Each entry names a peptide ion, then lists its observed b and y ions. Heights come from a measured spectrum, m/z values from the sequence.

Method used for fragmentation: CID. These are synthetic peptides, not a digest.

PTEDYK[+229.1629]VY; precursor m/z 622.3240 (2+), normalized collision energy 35
(199.11,3) (b2) | (281.15,1) (y2) | (328.15,5) (b3) | (443.18,16) (b4) | (458.75,3) (y5^2+)
(482.25,50) (b6^2+) | (523.27,18) (y6^2+) | (531.79,100) (b7^2+) | (573.80,1) (y7^2+) | (606.24,7) (b5)
(638.41,15) (y3) | (801.47,14) (y4) | (916.50,10) (y5) | (963.50,3) (b6) | (1045.54,12) (y6)
(1146.59,3) (y7)

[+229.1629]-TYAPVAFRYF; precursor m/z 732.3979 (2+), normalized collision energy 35
(329.15,5) (y2) | (331.22,19) (b1) | (450.24,5) (y7^2+) | (485.25,3) (y3) | (494.28,29) (b2)
(565.32,61) (b3) | (567.29,7) (y9^2+) | (568.33,100) (b8^2+) | (632.32,7) (y4) | (649.86,46) (b9^2+)
(662.37,4) (b4) | (703.36,11) (y5) | (761.44,34) (b5) | (802.42,2) (y6) | (832.48,37) (b6)
(899.48,79) (y7) | (970.51,31) (y8) | (979.55,16) (b7) | (1133.58,43) (y9) | (1135.65,2) (b8)

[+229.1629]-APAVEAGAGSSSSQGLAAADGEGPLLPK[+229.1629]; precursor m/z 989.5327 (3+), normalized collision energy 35
(301.21,2) (b1) | (376.28,8) (y1) | (469.30,4) (b3) | (473.33,100) (y2) | (568.37,8) (b4)
(586.41,10) (y3) | (684.39,2) (y12^2+) | (697.41,6) (b5) | (768.45,10) (b6) | (769.44,4) (y14^2+)
(796.55,14) (y5) | (825.47,4) (b7) | (853.57,16) (y6) | (896.50,10) (b8) | (953.53,8) (b9)
(1039.63,6) (y8) | (1040.56,6) (b10) | (1127.59,4) (b11) | (1154.66,4) (y9) | (1214.62,2) (b12)
(1225.70,2) (y10) | (1249.65,6) (y25^2+) | (1429.71,4) (b14) | (1599.82,6) (b16) | (1670.85,4) (b17)
(1741.89,4) (b18) | (1812.93,2) (b19) | (1927.96,2) (b20)

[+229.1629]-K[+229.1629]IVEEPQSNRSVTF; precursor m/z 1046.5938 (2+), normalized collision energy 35
(582.79,4) (y10^2+) | (587.43,57) (b1) | (609.34,4) (y5) | (641.89,11) (b7^2+) | (685.41,4) (b8^2+)
(700.51,39) (b2) | (723.38,6) (y6) | (742.43,5) (b9^2+) | (753.38,2) (y13^2+) | (799.58,42) (b3)
(810.41,10) (y7) | (820.48,29) (b10^2+) | (864.00,14) (b11^2+) | (913.53,26) (b12^2+) | (928.62,100) (b4)
(938.47,6) (y8) | (964.05,40) (b13^2+) | (1035.52,63) (y9) | (1057.67,83) (b5) | (1154.72,3) (b6)
(1164.56,40) (y10) | (1282.78,12) (b7) | (1293.61,23) (y11) | (1369.81,4) (b8) | (1392.68,27) (y12)
(1483.85,6) (b9) | (1505.76,31) (y13)

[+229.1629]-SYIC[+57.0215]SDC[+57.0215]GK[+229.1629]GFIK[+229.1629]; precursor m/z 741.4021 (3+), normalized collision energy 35
(317.20,3) (b1) | (376.28,17) (y1) | (480.27,6) (b2) | (489.36,7) (y2) | (525.86,3) (y5^2+)
(554.37,7) (y6^2+) | (593.35,10) (b3) | (634.38,100) (y7^2+) | (636.43,4) (y3) | (691.90,15) (y8^2+)
(693.45,18) (y4) | (753.38,2) (b4) | (765.38,11) (b9^2+) | (793.89,5) (b10^2+) | (815.43,17) (y10^2+)
(840.41,2) (b5) | (867.42,12) (b11^2+) | (871.97,6) (y11^2+) | (923.97,11) (b12^2+) | (953.50,18) (y12^2+)
(955.44,40) (b6) | (1107.73,3) (y6) | (1115.47,3) (b7) | (1172.49,1) (b8)

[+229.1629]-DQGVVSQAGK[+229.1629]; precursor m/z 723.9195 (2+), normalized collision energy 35
(345.20,90) (b1) | (360.22,2) (y5^2+) | (376.28,48) (y1) | (409.75,2) (y6^2+) | (433.30,25) (y2)
(459.28,8) (y7^2+) | (473.26,13) (b2) | (487.80,4) (y8^2+) | (504.33,27) (y3) | (530.28,23) (b3)
(551.82,12) (y9^2+) | (629.35,69) (b4) | (632.39,17) (y4) | (719.42,2) (y5) | (728.41,8) (b5)
(815.45,13) (b6) | (818.49,44) (y6) | (917.56,10) (y7) | (943.50,15) (b7) | (974.58,29) (y8)
(1014.54,19) (b8) | (1071.56,13) (b9) | (1102.64,100) (y9)

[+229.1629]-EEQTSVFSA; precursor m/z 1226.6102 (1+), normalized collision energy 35
(359.21,2) (b1) | (488.26,11) (b2) | (611.30,1) (y6) | (616.31,18) (b3) | (717.36,18) (b4)
(739.36,2) (y7) | (804.39,45) (b5) | (868.40,2) (y8) | (903.46,79) (b6) | (1050.53,100) (b7)
(1137.56,69) (b8)

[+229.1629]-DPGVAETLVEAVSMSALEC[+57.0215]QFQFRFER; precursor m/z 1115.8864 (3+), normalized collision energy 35
(345.20,9) (b1) | (441.73,3) (y6^2+) | (442.25,1) (b2) | (451.23,1) (y3) | (499.27,3) (b3)
(598.34,5) (b4) | (607.33,1) (y4) | (659.31,8) (y9^2+) | (669.38,3) (b5) | (723.83,1) (y10^2+)
(754.40,1) (y5) | (798.42,6) (b6) | (815.89,2) (y12^2+) | (859.41,2) (y13^2+) | (882.46,4) (y6)
(899.47,5) (b7) | (924.93,2) (y14^2+) | (968.45,4) (y15^2+) | (1012.55,8) (b8) | (1017.98,3) (y16^2+)
(1029.53,2) (y7) | (1053.50,9) (y17^2+) | (1157.59,1) (y8) | (1167.55,5) (y19^2+) | (1224.10,1) (y20^2+)
(1240.66,7) (b10) | (1274.62,11) (y21^2+) | (1311.70,3) (b11) | (1317.62,2) (y9) | (1339.14,5) (y22^2+)
(1374.66,5) (y23^2+) | (1410.77,3) (b12) | (1424.19,3) (y24^2+) | (1446.66,2) (y10) | (1448.21,2) (b24^2+)
(1452.70,4) (y25^2+) | (1501.23,100) (y26^2+) | (1559.74,6) (y11) | (1586.27,13) (b26^2+) | (1717.81,1) (y13)

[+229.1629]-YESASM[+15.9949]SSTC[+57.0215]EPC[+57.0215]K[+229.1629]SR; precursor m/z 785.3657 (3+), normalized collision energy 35
(438.75,75) (y5^2+) | (522.28,25) (b2) | (767.38,100) (b5) | (876.49,25) (y5)

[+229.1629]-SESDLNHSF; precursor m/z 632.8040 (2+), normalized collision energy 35
(253.12,3) (y2) | (366.67,2) (y6^2+) | (390.18,7) (y3) | (446.24,3) (b2) | (474.71,1) (y8^2+)
(504.22,3) (y4) | (506.75,37) (b7^2+) | (533.28,3) (b3) | (550.26,100) (b8^2+) | (617.30,13) (y5)
(648.30,24) (b4) | (761.39,7) (b5) | (819.36,1) (y7) | (875.43,38) (b6) | (1012.49,3) (b7)

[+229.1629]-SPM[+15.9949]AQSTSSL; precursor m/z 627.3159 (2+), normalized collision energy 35
(219.13,12) (y2) | (306.17,19) (y3) | (317.20,15) (b1) | (407.21,12) (y4) | (494.25,38) (y5)
(561.29,100) (b3) | (632.33,8) (b4) | (693.34,8) (y7) | (760.39,73) (b5) | (847.42,27) (b6)
(937.43,15) (y9) | (948.47,58) (b7) | (1035.50,35) (b8)

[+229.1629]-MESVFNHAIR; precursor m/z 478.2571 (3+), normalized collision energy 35
(175.12,7) (y1) | (248.65,11) (y4^2+) | (288.20,19) (y2) | (305.67,9) (y5^2+) | (359.24,30) (y3)
(361.21,6) (b1) | (379.21,23) (y6^2+) | (428.74,6) (y7^2+) | (472.26,100) (y8^2+) | (490.25,9) (b2)
(496.30,28) (y4) | (536.78,2) (y9^2+) | (537.77,15) (b7^2+) | (573.28,14) (b8^2+) | (577.29,20) (b3)
(610.34,27) (y5) | (629.83,4) (b9^2+) | (676.35,43) (b4) | (757.41,13) (y6) | (823.42,12) (b5)
(937.47,10) (b6)

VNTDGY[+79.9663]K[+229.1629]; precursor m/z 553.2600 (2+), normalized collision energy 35
(214.12,28) (b2) | (315.17,21) (b3) | (376.28,49) (y1) | (396.18,4) (y4^2+) | (430.19,41) (b4)
(446.70,82) (y5^2+) | (487.21,11) (b5) | (503.73,56) (y6^2+) | (619.31,24) (y2) | (676.33,100) (y3)
(730.24,19) (b6) | (791.35,51) (y4) | (892.40,48) (y5)

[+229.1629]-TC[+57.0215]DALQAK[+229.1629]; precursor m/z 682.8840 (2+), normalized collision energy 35
(331.22,6) (b1) | (376.28,20) (y1) | (447.31,22) (y2) | (491.25,6) (b2) | (517.78,1) (y7^2+)
(575.37,19) (y3) | (606.28,100) (b3) | (677.31,1) (b4) | (688.46,5) (y4) | (759.49,74) (y5)
(790.40,18) (b5) | (874.52,8) (y6) | (918.46,20) (b6) | (989.49,13) (b7) | (1034.55,11) (y7)